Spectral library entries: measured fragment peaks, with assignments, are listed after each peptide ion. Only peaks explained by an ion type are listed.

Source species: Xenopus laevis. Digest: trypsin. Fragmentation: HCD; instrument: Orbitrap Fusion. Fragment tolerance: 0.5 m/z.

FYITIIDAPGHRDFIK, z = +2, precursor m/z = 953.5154
129.09 28 y1-H2O
136.15 17 imm(Y)
283.11 48 a2
311.07 78 b2
424.10 15 b3
497.19 14 a4
507.18 56 b4-H2O
508.11 22 b4-H2O 13C
525.26 39 b4
620.18 34 b5-H2O
638.22 15 b5
798.68 34 y14++
969.44 72 y8
970.44 30 y8 13C
1040.42 100 y9
1041.49 46 y9 13C
1155.44 61 y10
1156.50 37 y10 13C
1268.55 69 y11
1269.54 44 y11 13C
1381.71 23 y12
1382.70 18 y12 13C
1482.69 35 y13
1483.69 26 y13 13C
Probability correct: 99%

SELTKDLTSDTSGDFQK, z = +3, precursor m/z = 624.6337
129.02 55 y1-H2O
147.17 30 y1
189.07 100 a2
217.03 83 b2
258.10 18 y2-NH3
275.23 17 y2
422.19 32 y3
440.12 15 y8-H2O++
559.22 15 b5
594.17 44 y5
674.31 19 b6
681.18 72 y6
682.23 18 y6 13C
721.53 33 y13++
782.25 40 y7
783.14 23 y7 13C
787.21 21 b7
828.91 16 y15++
897.34 23 y8
898.29 15 y8 13C
984.37 37 y9
985.34 21 y9 13C
1085.49 21 y10
Probability correct: 99%

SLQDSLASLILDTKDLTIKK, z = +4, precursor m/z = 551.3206
129.07 50 y1-H2O
147.02 23 y1
173.11 100 a2
201.06 33 b2
275.17 17 y2
427.17 15 b4-NH3
473.92 17 y8++
531.24 22 b5 or y9++
602.49 13 y5
644.19 41 b6 or y11++
686.19 13 b19+++
701.10 20 y12++
744.62 49 y13++
771.13 14 y14-H2O++
780.01 29 y14++
1061.51 16 y9
Probability correct: 99%